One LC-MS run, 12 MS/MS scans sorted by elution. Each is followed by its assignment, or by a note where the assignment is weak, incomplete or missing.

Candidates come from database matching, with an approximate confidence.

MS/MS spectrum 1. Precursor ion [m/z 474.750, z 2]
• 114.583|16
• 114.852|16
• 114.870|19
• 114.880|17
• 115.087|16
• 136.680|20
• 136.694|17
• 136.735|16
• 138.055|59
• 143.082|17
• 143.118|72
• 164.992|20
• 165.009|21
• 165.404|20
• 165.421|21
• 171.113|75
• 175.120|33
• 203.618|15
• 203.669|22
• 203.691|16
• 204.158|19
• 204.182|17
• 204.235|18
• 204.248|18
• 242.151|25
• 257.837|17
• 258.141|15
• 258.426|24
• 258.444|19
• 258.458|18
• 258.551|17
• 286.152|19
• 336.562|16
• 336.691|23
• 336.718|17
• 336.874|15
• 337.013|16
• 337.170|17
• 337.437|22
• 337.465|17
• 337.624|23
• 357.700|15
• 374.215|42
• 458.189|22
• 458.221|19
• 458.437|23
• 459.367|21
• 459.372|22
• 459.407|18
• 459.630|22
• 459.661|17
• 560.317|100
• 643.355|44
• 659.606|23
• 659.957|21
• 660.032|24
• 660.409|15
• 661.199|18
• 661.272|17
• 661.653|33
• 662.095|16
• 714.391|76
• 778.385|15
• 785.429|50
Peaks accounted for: nothing assigned
Interpretation: none found
Neutral mass: 947.485 Da

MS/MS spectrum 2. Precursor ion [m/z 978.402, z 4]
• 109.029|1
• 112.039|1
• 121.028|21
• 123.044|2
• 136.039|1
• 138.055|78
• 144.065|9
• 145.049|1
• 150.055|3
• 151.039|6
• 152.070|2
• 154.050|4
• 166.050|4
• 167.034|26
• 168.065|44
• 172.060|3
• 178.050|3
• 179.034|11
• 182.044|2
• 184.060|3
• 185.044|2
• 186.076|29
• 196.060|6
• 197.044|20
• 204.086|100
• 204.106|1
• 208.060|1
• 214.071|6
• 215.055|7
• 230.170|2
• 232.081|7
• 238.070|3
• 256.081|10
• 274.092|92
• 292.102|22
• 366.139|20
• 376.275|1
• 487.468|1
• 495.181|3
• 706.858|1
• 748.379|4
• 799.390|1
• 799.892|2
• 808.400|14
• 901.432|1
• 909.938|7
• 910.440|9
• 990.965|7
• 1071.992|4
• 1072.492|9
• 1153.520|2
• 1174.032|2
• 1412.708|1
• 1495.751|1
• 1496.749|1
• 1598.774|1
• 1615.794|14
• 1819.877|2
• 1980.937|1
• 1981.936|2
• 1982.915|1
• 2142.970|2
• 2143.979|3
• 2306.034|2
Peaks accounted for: nothing assigned
Interpretation: no confident match
Neutral mass: 3909.579 Da

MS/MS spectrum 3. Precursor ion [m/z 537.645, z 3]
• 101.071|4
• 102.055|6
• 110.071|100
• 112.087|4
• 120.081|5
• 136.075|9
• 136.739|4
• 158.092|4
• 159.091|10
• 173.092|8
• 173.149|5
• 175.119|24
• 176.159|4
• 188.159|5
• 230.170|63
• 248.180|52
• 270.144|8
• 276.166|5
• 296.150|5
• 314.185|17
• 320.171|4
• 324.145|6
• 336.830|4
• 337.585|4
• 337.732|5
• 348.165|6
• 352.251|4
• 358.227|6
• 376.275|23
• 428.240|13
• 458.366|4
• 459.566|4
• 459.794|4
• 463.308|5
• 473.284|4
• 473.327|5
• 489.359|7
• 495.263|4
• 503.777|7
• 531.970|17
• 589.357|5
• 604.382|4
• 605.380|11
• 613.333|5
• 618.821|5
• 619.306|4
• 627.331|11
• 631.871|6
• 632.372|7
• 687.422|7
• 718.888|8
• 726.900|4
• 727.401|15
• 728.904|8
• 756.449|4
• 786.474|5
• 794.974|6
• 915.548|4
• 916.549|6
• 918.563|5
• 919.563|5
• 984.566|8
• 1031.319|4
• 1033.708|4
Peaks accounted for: nothing assigned
Interpretation: no peptide assigned
Neutral mass: 1609.913 Da

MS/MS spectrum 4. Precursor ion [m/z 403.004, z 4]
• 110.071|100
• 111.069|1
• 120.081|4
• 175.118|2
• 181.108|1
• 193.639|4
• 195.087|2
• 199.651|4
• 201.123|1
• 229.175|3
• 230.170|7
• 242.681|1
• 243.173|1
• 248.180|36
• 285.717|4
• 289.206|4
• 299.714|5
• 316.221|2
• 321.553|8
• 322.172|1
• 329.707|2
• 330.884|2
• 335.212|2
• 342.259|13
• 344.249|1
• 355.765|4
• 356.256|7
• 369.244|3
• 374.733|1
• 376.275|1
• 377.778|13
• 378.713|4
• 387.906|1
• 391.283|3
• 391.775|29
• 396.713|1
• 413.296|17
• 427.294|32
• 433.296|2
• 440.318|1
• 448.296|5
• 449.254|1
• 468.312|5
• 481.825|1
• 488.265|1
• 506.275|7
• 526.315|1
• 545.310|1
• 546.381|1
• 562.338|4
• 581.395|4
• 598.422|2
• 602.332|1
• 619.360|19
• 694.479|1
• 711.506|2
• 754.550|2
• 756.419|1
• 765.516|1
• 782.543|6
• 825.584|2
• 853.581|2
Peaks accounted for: nothing assigned
Interpretation: not identified
Neutral mass: 1607.987 Da

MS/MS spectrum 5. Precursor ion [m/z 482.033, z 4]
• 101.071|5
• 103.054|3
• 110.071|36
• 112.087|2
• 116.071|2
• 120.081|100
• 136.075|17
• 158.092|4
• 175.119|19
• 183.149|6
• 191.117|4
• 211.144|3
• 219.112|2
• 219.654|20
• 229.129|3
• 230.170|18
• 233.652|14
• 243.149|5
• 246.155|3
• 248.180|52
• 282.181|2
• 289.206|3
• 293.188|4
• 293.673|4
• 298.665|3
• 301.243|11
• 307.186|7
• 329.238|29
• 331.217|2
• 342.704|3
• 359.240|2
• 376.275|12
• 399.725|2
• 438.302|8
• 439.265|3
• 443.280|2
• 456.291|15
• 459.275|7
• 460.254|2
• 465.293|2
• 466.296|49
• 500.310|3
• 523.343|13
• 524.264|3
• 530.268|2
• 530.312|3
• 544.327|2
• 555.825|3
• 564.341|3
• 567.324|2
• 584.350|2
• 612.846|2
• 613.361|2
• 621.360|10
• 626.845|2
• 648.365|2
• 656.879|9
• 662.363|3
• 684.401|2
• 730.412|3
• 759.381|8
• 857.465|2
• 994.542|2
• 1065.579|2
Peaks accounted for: 175.119 is y1 +R, 246.155 is y2 +A, 456.291 is y4 +IP, 500.310 is y6²⁺ +K[TMT6plex]W, 564.341 is y7²⁺ +Q, 656.879 is y9²⁺ +NA, 331.217 is b1 +[TMT6plex]-T, 613.361 is b4 +PGQ, 158.092 is y1-NH3, 229.129 is y2-NH3, 439.265 is y4-NH3, 555.825 is y7-NH3²⁺, 648.365 is y9-NH3²⁺, 101.071 is imm(Q), 112.087 is imm(R-NH3), 230.170 is intact tag
Interpretation: [TMT6plex]-TPGQNAQK[TMT6plex]WIPAR, 0.80; alternatively [TMT6plex]-TPGQNAQK[TMT6plex]WPIAR, 0.05
Two adjacent residues could be the other way round.
Neutral mass: 1924.103 Da

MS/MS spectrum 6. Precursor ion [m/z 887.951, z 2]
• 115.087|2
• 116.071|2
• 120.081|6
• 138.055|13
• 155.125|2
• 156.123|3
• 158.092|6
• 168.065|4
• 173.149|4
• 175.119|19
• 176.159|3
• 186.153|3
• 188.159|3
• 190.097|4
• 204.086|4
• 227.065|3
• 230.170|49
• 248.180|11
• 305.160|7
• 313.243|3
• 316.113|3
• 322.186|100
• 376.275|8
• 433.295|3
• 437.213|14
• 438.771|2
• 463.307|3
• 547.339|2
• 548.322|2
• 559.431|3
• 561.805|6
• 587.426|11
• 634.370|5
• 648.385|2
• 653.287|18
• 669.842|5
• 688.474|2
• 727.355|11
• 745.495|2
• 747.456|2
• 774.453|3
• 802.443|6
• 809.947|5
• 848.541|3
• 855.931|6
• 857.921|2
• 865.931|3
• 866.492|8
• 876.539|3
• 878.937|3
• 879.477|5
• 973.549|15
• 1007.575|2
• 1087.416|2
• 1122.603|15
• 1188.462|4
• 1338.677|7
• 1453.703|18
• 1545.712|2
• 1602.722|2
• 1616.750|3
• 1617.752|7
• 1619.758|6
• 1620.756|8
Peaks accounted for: 175.119 is y1 +R, 322.186 is y2 +F, 437.213 is y3 +D, 653.287 is y5 +TD, 1087.416 is y9, 1188.462 is y10 +T, 587.426 is b1 +[TMT6plex]-K[TMT6plex], 688.474 is b2 +T, 745.495 is b3 +G, 876.539 is b4 +M, 1007.575 is b5 +M, 1122.603 is b6 +D, 561.805 is b6²⁺, 1338.677 is b8 +TD, 669.842 is b8²⁺, 1453.703 is b9 +D, 727.355 is b9²⁺, 158.092 is y1-NH3, 305.160 is y2-NH3, 559.431 is a1, 848.541 is a4, 878.937 is prec-H2O²⁺, 120.081 is imm(F), 230.170 is intact tag
Interpretation: [TMT6plex]-K[TMT6plex]TGMMDTDDFR, 0.90
Modified residues: a TMT 6/10/11-plex tag on the N-terminus and a TMT 6/10/11-plex tag on K1
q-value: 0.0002
Organism: Mus musculus
Neutral mass: 1773.887 Da
Order not fixed by the main ion series: T7-D8

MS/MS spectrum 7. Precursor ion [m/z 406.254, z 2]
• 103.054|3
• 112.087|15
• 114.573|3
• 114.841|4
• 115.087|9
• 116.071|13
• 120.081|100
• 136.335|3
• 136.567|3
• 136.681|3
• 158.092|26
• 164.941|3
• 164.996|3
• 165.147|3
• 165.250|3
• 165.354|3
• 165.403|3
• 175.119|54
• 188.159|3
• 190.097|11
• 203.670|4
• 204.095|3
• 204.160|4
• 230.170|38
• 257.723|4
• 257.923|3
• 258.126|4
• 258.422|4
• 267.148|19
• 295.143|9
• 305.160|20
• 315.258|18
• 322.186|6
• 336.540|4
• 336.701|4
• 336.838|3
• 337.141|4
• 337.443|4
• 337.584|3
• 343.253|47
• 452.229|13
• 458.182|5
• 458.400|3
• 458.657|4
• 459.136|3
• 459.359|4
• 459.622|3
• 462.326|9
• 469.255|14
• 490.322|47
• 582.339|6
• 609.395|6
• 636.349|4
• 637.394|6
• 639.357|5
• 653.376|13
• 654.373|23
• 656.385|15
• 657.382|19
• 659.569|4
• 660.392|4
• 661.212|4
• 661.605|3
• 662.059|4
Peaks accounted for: nothing assigned
Interpretation: unknown
Neutral mass: 810.493 Da

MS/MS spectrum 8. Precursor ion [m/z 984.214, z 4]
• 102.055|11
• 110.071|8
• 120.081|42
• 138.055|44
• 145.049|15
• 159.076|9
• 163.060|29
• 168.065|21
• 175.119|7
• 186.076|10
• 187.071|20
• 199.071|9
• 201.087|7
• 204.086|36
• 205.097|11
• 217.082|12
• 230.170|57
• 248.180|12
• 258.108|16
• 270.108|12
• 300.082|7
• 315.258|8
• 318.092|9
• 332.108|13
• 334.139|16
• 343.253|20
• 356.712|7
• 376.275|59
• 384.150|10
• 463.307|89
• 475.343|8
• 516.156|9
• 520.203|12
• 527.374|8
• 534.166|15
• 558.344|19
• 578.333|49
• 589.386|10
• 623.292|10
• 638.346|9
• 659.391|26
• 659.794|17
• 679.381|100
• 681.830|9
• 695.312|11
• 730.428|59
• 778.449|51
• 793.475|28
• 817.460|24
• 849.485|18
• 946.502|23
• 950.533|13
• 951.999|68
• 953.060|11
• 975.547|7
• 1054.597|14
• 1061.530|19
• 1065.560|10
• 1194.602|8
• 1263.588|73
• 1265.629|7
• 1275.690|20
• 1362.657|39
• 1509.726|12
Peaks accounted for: nothing assigned
Interpretation: no confident match
Neutral mass: 3932.827 Da

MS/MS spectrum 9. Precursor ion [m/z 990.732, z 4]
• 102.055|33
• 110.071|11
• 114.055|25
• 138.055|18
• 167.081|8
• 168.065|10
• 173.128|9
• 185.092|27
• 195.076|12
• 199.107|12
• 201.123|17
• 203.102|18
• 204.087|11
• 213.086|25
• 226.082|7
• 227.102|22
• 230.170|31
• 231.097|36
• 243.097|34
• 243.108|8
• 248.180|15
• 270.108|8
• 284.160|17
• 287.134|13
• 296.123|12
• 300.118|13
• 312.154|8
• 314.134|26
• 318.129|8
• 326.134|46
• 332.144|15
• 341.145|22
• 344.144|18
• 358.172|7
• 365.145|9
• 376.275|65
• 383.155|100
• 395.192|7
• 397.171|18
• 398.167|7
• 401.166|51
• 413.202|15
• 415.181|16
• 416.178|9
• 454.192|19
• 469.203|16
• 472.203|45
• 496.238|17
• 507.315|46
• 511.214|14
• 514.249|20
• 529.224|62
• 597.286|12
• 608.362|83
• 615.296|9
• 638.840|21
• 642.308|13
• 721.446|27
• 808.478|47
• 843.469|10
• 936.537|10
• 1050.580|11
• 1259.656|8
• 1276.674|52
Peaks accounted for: nothing assigned
Interpretation: no confident match
Neutral mass: 3958.899 Da

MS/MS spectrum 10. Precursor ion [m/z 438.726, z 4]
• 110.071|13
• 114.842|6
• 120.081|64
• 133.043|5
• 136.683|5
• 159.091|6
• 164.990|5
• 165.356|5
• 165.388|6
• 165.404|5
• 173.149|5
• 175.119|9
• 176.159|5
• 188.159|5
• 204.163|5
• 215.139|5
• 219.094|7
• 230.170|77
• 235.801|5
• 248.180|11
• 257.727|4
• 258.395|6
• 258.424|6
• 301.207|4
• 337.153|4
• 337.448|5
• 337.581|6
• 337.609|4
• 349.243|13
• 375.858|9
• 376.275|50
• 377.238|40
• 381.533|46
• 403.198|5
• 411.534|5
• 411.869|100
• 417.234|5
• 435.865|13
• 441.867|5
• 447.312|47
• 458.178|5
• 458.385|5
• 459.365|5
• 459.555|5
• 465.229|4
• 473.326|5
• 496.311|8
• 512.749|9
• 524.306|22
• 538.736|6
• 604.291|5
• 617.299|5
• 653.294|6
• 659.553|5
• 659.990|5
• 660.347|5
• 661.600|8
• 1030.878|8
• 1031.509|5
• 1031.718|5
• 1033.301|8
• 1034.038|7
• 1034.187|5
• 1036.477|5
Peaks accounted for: nothing assigned
Interpretation: unidentified
Neutral mass: 1750.875 Da

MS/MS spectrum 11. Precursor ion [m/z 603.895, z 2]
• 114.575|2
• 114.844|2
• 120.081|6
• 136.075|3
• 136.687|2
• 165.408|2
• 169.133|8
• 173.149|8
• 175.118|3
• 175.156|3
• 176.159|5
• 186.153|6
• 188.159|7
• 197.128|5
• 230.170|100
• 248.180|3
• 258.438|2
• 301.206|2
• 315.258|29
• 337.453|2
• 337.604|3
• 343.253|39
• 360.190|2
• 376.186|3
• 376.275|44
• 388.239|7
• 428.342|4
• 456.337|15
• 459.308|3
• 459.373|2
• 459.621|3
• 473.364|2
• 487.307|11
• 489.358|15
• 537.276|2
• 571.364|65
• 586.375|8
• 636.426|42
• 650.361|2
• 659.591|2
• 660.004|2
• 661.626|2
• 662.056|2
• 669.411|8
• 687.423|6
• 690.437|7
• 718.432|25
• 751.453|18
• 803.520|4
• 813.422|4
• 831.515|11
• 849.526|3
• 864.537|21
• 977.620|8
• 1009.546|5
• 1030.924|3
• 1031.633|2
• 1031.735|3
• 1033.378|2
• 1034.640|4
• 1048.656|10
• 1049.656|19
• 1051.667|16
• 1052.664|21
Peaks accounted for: nothing assigned
Interpretation: none found
Neutral mass: 1205.775 Da

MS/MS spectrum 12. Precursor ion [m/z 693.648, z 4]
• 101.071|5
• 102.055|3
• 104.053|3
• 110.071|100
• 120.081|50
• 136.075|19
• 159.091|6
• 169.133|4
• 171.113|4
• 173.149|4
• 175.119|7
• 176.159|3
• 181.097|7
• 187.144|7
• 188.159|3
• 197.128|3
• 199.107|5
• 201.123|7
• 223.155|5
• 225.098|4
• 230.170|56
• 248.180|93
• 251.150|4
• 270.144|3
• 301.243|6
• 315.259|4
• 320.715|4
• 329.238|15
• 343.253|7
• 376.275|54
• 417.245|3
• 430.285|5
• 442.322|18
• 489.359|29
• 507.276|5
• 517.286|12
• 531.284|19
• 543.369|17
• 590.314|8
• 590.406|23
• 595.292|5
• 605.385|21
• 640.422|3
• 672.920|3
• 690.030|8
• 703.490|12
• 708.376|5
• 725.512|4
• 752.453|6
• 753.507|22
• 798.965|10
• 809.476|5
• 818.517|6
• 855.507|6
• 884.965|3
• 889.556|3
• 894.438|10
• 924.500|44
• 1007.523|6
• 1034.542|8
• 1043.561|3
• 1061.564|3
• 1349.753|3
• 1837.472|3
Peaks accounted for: nothing assigned
Interpretation: unknown
Neutral mass: 2770.563 Da

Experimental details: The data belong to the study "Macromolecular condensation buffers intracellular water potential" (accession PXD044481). The sample analysed here came from Mus musculus. Experimental condition: material: primary lung fibroblasts; tmt channels: control, hypoosmotic, hyperosmotic, low temperature, high temperature (duplicates) mixed in one run. Digest: trypsin. How were the spectra acquired? On Q Exactive, using HCD.